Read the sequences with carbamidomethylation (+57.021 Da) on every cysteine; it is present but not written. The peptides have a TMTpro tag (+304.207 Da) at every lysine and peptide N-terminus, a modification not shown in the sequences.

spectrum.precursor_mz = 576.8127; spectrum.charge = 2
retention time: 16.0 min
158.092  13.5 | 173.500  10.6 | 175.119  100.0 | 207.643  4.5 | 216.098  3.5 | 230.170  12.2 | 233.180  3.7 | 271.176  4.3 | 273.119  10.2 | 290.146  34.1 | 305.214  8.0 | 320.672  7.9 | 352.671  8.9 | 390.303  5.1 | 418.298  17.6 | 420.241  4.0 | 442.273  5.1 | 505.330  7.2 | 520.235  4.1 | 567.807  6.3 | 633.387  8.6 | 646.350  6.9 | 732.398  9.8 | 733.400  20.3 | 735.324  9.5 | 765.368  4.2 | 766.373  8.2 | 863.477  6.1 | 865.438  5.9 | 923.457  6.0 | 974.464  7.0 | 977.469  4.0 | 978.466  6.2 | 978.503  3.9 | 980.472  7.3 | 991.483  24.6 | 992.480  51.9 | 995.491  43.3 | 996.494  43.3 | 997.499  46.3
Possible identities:
* LSQTEDR (prob. 98%)
Elemental formula: C41[13C]7H82N12[15N]2O18
Monoisotopic mass: 1151.6107 Da
Precursor error: +0.1 ppm
Explained intensity: 39%
Bonds covered: 5 of 6
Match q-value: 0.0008
Protein: Disks large homolog 1 (Dlg1, Q62696)
Location: 22-28
Species: Rattus norvegicus
Neutral mass: 1151.611 Da
Residues whose order the peaks leave open: T4-E5
Explained peaks: 158.092 (y1-NH3); 175.119 (y1); 273.119 (y2-NH3); 290.146 (y2); 305.214 (intact tag); 390.303 (a1); 418.298 (b1); 505.330 (b2); 520.235 (y4); 567.807 (parent-H2O 2+); 633.387 (b3); 735.324 (y6); 863.477 (b5); 978.503 (b6)

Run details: The biological source of the sample is Rattus norvegicus. Conditions of this sample: material: whole brain. Digest: trypsin. Fragmentation was carried out by HCD, with Orbitrap Fusion as the instrument.